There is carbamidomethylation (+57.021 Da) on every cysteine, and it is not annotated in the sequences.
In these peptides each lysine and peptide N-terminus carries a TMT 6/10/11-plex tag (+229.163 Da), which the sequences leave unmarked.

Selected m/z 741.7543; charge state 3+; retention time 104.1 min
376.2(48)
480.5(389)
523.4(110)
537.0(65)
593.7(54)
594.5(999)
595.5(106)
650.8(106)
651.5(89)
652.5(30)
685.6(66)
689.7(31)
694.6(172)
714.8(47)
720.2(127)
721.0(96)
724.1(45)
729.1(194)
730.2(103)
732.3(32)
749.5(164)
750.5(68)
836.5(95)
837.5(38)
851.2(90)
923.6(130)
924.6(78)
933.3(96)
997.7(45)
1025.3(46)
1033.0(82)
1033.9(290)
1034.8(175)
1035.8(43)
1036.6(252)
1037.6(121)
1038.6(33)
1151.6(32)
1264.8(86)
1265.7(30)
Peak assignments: 376.2: y1 | 480.5: b5 2+ | 523.4: y2 | 537.0: b6 2+ | 594.5: b7 2+ | 650.8: b8 2+ | 685.6: b9-H2O 2+ | 694.6: b9 2+ | 729.1: b10-H2O 2+ | 749.5: y4 | 750.5: y4 iso1 | 836.5: y5 | 837.5: y5 iso1 | 851.2: b12 2+ | 923.6: y6 | 933.3: y13 2+ | 1036.6: y7 | 1037.6: y7 iso1 | 1151.6: y8 | 1264.8: y9 | 1265.7: y9 iso1
Likeliest peptide: EGAKDIDISSPEFK
Estimated confidence: 99%
Alternative assignments: none found
Modified residues: only the fixed ones
Formula: C91[13C]12H166N19[15N]3O31
Monoisotopic mass: 2222.2403 Da
Mass error: +0.3 ppm
Matched intensity: 68%
Backbone bonds with an ion: 9 of 13
Protein: Neuroblast differentiation-associated protein AHNAK (AHNAK, Q09666)
Location: 168-181
Observed mass: 2222.241 Da
Order not shown by the fragments: G2-D5, P11-E12

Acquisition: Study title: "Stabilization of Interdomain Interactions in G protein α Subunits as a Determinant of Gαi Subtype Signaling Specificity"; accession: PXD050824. Taxon: Homo sapiens. Proximity-labeling proteomics compared the interaction partners of the closely related G protein subunits Gαi1 and Gαi2 to explain why Gαi1 engages targets such as PDZ-RhoGEF more strongly. Labeled proteins were digested on bead, multiplexed with TMT 11-plex and fractionated, so each run mixes all conditions. Proteolysis was carried out with trypsin. Acquisition details: instrument Orbitrap Fusion, fragmentation CID. Low-resolution MS/MS; allow 0.5 m/z on fragment masses.